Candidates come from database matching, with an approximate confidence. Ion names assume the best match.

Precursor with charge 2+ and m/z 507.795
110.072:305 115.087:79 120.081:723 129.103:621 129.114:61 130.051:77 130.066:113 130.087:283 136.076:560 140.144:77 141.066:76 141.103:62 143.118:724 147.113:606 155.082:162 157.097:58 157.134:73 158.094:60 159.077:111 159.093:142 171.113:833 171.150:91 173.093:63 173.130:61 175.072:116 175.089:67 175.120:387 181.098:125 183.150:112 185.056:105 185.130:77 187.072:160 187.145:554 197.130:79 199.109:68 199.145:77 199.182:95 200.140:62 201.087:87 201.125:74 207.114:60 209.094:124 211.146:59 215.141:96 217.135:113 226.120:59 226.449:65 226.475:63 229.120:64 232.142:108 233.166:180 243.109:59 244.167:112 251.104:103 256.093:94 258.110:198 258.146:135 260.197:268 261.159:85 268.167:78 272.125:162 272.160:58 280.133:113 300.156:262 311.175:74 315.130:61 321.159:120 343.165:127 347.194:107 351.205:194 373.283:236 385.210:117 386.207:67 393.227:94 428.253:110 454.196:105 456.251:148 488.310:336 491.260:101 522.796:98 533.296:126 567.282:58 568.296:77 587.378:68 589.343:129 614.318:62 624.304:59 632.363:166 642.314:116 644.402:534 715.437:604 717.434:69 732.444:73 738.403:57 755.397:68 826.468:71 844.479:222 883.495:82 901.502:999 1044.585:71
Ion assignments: {"y1 +K": 147.113, "y2 +L": 260.197, "y3 +L": 373.283, "y4 +D": 488.310, "y5 +V": 587.378, "y6 +G": 644.402, "y7 +A": 715.437, "y8 +E": 844.479, "y9 +G": 901.502, "b2 +LG": 171.113, "b3 +E": 300.156, "b7": 642.314, "b8 +L": 755.397, "y1-H2O": 129.103, "y1-NH3": 130.087, "y8-H2O": 826.468, "y9-H2O": 883.495, "b7-H2O": 624.304, "a2": 143.118, "a3": 272.160, "a7": 614.318, "GEA internal": 258.110, "GVD internal": 272.125, "GEAG internal": 315.130, "AGVD internal": 343.165, "GVDL internal": 385.210}
Match: LGEAGVDLLK, probability 0.99
Mods: none; Monoisotopic mass: 1013.5757 Da; Intensity explained: 46%; Observed mass: 1013.575 Da; Order taken from the database: none

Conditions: The protease here was trypsin. Peptide fragmentation: HCD.